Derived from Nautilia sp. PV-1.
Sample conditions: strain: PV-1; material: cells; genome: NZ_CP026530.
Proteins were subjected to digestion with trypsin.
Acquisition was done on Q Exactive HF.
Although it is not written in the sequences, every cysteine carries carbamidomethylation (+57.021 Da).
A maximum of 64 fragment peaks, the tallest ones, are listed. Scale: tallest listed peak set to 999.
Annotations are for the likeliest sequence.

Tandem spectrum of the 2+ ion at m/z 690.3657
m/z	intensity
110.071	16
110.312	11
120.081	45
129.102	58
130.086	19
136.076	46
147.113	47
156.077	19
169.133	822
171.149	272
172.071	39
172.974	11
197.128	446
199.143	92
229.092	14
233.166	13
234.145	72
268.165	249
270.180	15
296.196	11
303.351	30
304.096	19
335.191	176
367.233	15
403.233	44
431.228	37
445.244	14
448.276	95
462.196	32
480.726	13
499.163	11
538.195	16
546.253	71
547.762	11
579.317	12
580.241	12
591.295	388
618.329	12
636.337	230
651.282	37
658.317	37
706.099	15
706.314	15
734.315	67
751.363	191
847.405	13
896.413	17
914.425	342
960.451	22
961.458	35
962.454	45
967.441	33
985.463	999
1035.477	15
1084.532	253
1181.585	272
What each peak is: y1 +K 147.113, y2 +S 234.145, y3 +T 335.191, y4 +I 448.276, y5 +M 579.317, y6 +G 636.337, y7 +D 751.363, y8 +Y 914.425, y9 +A 985.463, y10 +V 1084.532, y11 +P 1181.585, y11^2 591.295, b2 +VV 199.143, b3 +P 296.196, y1-18 129.102, y1-17 130.086, y6-18 618.329, y8-18 896.413, a2 171.149, int(VP-28) 169.133, int(VP) 197.128, int(PVA) 268.165, int(DGM) 304.096, int(VPVA) 367.233, int(PVAY) 431.228, int(PVAYD) 546.253, imm(Y) 136.076
Proposed peptide: VVPVAYDGMITSK
Confidence: 0.99
Theoretical neutral mass: 1378.7166 Da
Mass error: +0.2 ppm
Share of listed intensity explained: 88%
Observed mass: 1378.717 Da
Order not fixed by the main ion series: none